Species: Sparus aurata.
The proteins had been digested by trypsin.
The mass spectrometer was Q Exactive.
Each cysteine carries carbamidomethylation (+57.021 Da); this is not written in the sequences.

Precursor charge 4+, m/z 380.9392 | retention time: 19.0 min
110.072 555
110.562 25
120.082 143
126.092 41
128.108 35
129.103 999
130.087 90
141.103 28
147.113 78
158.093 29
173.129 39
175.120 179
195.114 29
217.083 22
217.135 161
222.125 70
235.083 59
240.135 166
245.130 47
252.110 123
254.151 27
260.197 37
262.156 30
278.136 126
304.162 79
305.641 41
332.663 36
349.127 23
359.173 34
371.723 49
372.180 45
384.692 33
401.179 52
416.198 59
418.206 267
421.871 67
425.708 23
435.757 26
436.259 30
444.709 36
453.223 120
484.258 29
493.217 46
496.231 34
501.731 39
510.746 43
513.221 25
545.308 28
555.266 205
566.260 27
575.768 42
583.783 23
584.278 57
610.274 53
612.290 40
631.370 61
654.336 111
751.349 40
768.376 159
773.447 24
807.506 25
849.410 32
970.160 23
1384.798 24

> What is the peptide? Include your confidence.
EKPFNHNVHNER
Probability correct: 99%

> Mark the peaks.
  110.072 Imm-H
  418.206 y3
  555.266 y4
  175.120 y1
  240.135 b2-H2O
  217.135 internal PF-CO
  768.376 y6
  120.082 Imm-F
  278.136 y4^2
  252.110 internal NH
  453.223 y7^2
  654.336 y5
  304.162 y2
  421.871 y10^3
  610.274 internal PFNHN
  401.179 y3-NH3
  245.130 internal PF
  751.349 y6-NH3
  501.731 y8-NH3^2
  444.709 y7-NH3^2
  496.231 internal PFNH
  359.173 internal PFN
  384.692 y6^2
  849.410 b7-H2O
  484.258 b4-H2O
  158.093 y1-NH3
  513.221 internal FNHN
  583.783 y9^2

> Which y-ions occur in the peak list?
y1, y2, y3, y4, y5, y6, y7, y9 and y10.

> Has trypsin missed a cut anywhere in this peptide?
Zero missed sites.

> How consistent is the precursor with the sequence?
The error is -0.2 ppm, given a calculated m/z of 380.9393.